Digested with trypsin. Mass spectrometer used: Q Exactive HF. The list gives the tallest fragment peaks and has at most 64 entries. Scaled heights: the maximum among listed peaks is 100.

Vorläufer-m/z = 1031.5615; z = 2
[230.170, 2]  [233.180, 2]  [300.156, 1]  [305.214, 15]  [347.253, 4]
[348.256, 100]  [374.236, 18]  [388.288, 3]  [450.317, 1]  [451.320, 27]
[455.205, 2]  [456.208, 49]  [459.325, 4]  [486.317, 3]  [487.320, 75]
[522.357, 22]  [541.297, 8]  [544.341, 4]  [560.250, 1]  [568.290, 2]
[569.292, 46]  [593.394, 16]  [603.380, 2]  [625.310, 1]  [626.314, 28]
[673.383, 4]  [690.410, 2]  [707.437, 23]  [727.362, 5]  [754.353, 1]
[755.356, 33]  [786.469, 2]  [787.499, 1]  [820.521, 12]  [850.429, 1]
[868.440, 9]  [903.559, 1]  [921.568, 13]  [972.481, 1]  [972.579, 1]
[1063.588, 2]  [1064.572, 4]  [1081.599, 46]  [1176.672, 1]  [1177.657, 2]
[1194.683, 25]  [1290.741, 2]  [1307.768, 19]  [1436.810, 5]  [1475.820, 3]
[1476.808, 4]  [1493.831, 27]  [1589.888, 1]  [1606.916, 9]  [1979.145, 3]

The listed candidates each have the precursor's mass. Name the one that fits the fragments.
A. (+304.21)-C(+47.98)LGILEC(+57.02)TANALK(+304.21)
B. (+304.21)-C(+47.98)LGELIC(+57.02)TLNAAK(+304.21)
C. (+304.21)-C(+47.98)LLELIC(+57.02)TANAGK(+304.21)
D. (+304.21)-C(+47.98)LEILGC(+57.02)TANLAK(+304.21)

(+304.21)-C(+47.98)LGELIC(+57.02)TLNAAK(+304.21), choice B. A count of matched b and y ions gives 11 for A, 18 for B, 5 for C and 10 for D.

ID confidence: highly likely, 90%
Identified fragments: 451.320 y1, 522.357 y2, 593.394 y3, 707.437 y4, 820.521 y5, 921.568 y6, 1081.599 y7, 541.297 y7^2, 1194.683 y8, 1307.768 y9, 1436.810 y10, 1493.831 y11, 1606.916 y12, 456.208 b1, 569.292 b2, 626.314 b3, 755.356 b4, 868.440 b5, 690.410 y4-17, 903.559 y6-18, 1063.588 y7-18, 1064.572 y7-17, 1176.672 y8-18, 1177.657 y8-17, 1290.741 y9-17, 1475.820 y11-18, 1476.808 y11-17, 1589.888 y12-17, 850.429 b5-18, 727.362 a4, 300.156 internal-LGE, 305.214 whole tag